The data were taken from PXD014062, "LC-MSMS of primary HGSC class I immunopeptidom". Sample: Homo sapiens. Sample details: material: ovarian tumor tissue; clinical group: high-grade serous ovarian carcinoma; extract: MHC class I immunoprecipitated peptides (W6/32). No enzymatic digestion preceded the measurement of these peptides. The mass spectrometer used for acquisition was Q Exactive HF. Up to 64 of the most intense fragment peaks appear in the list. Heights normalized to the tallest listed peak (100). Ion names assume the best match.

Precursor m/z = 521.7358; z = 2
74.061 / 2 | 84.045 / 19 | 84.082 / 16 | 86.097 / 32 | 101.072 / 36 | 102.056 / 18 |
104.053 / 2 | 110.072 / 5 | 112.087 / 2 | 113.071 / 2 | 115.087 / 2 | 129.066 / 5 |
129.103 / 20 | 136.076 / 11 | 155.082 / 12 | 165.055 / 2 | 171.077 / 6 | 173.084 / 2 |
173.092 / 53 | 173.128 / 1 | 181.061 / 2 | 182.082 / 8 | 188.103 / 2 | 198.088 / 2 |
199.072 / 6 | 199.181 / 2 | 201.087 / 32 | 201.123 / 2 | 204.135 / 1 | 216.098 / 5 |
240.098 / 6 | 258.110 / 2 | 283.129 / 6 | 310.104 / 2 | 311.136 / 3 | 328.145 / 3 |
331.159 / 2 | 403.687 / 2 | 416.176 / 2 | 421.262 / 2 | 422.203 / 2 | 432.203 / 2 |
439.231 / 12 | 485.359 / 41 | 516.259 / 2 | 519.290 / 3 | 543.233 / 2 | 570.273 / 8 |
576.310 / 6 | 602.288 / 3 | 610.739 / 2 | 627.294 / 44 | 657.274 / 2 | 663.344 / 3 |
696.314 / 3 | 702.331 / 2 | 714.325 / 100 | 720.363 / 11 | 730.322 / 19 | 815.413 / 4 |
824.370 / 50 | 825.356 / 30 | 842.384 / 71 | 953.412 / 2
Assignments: y1+ 182.082, y2+ 283.129, y3+ 439.231, y4+ 570.273, y5+ 627.294, y6+ 714.325, y7+ 842.384, b2+ 201.087, b4+ 416.176, y3-NH3+ 422.203, y6-H2O+ 696.314, y7-H2O+ 824.370, y7-NH3+ 825.356, y8-H2O+ 953.412, b3-H2O+ 311.136, a2+ 173.092, internal QS-CO 188.103, internal QS-H2O 198.088, internal QS 216.098, internal EQ-H2O 240.098, internal EQ 258.110, internal SGMR 432.203, immonium T 74.061, immonium E-H2O 84.045, immonium Q 101.072, immonium E 102.056, immonium M 104.053, immonium R-NH3 112.087, immonium Y 136.076
Top hit: AEQSGMRTY
Estimated probability: 0.99
Alternative assignments: n/a
Theoretical neutral mass: 1041.4549 Da
Error: +2.0 ppm
Bond coverage: 7 of 8
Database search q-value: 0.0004
Protein: Pleckstrin homology domain-containing family A member 7 (PLEKHA7, Q6IQ23)
Location: 252-260
Neutral mass: 1041.457 Da
Stretches of unproven order: A1-E2